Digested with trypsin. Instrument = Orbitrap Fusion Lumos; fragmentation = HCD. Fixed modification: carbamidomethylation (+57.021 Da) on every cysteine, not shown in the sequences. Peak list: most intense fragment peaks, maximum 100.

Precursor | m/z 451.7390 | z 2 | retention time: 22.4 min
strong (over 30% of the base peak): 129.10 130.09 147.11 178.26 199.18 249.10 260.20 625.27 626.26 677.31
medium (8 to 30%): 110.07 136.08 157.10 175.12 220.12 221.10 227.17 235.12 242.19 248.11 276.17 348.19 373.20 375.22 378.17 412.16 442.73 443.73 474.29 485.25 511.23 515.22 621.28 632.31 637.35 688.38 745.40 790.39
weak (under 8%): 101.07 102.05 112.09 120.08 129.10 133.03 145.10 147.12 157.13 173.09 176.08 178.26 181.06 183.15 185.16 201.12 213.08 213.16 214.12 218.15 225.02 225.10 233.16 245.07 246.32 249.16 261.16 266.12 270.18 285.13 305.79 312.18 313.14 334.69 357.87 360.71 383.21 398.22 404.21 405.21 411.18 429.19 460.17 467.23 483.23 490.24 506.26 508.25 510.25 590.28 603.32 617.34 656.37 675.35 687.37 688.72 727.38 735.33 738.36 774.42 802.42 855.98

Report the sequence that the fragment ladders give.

The precursor ion at m/z 451.7390 carries charge 2+, so its neutral mass is 901.463 Da.

Start at 19.018 (water plus a proton) and follow the y series from the C-terminus:
y1 147.11: +128.09 = K
y2 260.20: +113.09 = L/I
y3 375.22: +115.02 = D
y4 474.29: +99.07 = V
y5 637.35: +163.06 = Y
y6 774.42: +137.07 = H
Spacing between the final y ion and MH+: 128.05 = Q

b series | from N-terminus | start H+ (1.007):
b2 266.12: +265.11 = possibly H + Q
b3 429.19: +163.07 = Y

The matched peptide is QHYVDLK, calculated mass 901.466 Da. Note that the steps do not separate L from I.

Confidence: 99%
Interpreted peaks: 147.11: y1; 260.20: y2; 375.22: y3; 474.29: y4; 637.35: y5; 774.42: y6; 266.12: b2; 429.19: b3; 129.10: y1-H2O; 130.09: y1-NH3; 242.19: y2-H2O; 248.11: b2-H2O; 249.10: b2-NH3; 411.18: b3-H2O; 412.16: b3-NH3; 510.25: b4-H2O; 511.23: b4-NH3; 625.27: b5-H2O; 626.26: b5-NH3; 313.14: b5-H2O²⁺; 738.36: b6-H2O; 101.07: a1; 442.73: parent-H2O²⁺; 378.17: YVD internal; 515.22: HYVD internal; 110.07: Imm-H; 136.08: Imm-Y